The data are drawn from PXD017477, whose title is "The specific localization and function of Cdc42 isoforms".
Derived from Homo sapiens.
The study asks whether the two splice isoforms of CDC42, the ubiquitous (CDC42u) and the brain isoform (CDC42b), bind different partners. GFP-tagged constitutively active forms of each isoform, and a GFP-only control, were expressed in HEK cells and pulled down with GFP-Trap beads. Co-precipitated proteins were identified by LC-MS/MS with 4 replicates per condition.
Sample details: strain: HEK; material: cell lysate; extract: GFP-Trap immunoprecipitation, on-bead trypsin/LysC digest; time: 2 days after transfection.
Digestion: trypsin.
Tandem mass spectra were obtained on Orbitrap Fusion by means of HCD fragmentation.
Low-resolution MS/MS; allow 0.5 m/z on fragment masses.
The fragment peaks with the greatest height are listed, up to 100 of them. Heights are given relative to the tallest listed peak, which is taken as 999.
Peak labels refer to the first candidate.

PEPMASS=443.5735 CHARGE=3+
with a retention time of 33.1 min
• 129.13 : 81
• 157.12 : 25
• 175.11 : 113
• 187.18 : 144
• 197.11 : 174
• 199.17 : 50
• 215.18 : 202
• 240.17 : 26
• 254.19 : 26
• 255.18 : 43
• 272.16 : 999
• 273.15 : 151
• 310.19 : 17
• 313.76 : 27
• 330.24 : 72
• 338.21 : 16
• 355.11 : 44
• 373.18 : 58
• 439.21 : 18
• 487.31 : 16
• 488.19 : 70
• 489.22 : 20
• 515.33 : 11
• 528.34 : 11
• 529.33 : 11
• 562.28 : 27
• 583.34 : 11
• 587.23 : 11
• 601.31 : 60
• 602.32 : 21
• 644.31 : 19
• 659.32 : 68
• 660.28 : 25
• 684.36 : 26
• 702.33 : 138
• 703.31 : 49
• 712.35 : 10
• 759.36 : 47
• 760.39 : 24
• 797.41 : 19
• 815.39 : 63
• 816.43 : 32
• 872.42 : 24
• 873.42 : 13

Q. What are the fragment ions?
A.
175.11,y1
373.18,y3
187.18,y3²⁺
528.34,b5
157.12,y1-H2O
355.11,y3-H2O
272.16,y2 or b3

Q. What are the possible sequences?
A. AEAKKWQNTPR 90% or ELLTLDEKDPR 5%

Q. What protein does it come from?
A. Nucleoporin p58/p45 (NUP58, Q9BVL2), residues 437 to 447.